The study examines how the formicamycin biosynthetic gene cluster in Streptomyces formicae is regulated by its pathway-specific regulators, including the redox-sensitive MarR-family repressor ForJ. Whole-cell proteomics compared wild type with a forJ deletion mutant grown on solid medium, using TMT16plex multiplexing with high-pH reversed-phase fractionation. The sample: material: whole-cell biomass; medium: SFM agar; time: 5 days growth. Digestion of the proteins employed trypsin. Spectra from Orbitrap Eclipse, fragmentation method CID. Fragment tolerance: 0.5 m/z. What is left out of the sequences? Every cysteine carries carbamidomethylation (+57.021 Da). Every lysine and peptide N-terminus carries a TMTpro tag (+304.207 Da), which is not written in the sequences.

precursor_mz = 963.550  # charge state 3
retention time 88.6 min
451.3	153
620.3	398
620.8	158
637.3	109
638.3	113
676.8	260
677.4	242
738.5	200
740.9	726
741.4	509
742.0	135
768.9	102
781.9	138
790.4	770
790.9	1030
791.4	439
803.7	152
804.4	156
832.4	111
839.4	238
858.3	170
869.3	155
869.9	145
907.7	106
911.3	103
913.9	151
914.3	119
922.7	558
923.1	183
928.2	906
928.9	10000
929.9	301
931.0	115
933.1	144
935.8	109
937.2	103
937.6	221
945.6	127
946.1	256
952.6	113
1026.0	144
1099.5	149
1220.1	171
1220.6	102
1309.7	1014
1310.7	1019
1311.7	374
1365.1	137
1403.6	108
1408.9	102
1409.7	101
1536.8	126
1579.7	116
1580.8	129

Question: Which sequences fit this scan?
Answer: PATLETGHQIQVPLFITTGEK
Confidence: almost certain
Close rivals: n/a

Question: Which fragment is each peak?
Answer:
y4 738.5
y5 839.4
y9 1309.7
b10++ 676.8
b11++ 740.9
b12++ 790.9
y9 13C 1310.7